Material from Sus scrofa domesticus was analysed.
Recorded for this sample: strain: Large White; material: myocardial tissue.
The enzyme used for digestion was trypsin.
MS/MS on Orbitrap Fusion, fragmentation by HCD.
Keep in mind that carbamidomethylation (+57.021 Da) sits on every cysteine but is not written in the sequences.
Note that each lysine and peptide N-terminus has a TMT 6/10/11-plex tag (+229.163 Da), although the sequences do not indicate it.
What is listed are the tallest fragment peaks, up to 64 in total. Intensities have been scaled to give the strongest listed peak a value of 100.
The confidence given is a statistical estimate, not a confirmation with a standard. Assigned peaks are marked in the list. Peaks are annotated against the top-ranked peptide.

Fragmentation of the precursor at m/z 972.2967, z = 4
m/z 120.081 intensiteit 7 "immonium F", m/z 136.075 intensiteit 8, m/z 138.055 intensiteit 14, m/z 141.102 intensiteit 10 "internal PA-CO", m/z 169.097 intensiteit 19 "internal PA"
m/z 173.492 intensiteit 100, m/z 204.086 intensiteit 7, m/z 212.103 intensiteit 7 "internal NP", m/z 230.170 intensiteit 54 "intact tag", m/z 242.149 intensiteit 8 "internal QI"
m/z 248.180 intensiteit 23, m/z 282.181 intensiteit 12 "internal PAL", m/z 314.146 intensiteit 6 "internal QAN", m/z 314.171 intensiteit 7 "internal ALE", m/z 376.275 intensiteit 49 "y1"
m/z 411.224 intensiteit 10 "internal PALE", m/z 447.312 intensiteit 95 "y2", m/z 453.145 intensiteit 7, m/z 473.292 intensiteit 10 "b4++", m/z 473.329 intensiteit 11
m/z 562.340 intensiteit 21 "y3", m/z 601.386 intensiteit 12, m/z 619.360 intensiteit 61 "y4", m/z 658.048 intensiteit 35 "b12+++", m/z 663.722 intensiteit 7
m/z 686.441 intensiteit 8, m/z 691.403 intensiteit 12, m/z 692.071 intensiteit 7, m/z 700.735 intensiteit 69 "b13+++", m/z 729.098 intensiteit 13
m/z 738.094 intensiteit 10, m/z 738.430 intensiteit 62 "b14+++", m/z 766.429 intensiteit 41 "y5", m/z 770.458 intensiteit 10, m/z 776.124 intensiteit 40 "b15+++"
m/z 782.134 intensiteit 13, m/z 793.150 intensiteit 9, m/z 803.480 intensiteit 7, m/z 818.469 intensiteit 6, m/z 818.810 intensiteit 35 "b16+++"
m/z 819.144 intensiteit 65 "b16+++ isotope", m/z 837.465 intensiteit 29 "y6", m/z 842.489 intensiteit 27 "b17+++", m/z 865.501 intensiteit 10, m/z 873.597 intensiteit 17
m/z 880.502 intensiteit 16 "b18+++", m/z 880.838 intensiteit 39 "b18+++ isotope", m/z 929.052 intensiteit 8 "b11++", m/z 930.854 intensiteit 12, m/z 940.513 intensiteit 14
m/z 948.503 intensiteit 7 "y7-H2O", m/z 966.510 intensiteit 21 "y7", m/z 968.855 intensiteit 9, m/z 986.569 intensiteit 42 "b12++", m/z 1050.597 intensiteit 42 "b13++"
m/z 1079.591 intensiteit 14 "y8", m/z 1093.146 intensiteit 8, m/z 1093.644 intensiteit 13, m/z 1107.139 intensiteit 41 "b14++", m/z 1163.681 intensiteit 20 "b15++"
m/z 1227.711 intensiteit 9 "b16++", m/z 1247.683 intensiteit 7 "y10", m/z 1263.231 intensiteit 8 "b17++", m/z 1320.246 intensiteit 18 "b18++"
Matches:
#1 KEQTPGKGTLEDQIIQANPALEAFGN[Deamidated]AK (99%)
Modified residues: deamidation on N26 | Molecular formula: C161[13C]16H289N39[15N]4O53 | Precursor mass error: -2.1 ppm | Backbone bonds with an ion: 17 of 27 | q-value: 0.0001 | Measured neutral mass: 3885.158 Da | Order not fixed by the main ion series: K1-T4, P5-E11, P19-A20